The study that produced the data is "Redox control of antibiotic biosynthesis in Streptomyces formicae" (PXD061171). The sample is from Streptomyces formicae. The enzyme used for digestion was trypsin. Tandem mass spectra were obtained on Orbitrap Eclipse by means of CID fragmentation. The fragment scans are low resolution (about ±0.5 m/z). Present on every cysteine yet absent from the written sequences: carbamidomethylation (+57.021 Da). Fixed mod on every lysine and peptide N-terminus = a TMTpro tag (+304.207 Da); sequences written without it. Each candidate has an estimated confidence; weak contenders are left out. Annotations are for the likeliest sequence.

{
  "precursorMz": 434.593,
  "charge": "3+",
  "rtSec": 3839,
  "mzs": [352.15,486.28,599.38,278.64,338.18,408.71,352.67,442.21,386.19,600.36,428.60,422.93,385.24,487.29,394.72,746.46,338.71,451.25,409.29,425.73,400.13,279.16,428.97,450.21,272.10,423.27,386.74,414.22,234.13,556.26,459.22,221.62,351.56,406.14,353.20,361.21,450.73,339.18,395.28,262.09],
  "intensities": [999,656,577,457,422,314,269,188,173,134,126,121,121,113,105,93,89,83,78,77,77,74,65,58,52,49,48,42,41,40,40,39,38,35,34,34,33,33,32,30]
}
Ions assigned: b1(2+) = 221.62, y2 = 272.10, b2(2+) = 278.64, b3(2+) = 352.15, y3 = 385.24, b4(2+) = 408.71, a1 = 414.22, precursor-18(3+) = 428.60, b1 = 442.21, b5(2+) = 459.22, y4 = 486.28, y4 13C = 487.29, b2 = 556.26, y5 = 599.38, y5 13C = 600.36, y6 = 746.46
Best match: HNFLTLPR, confident, 99%
Modifications: only the fixed ones | Elemental formula: C54[13C]7H97N15[15N]2O14 | Calculated monoisotopic mass: 1300.7576 Da | Bond coverage: 6 of 7 | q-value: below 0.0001 | Measured neutral mass: 1300.757 Da | Order not shown by the fragments: P7-R8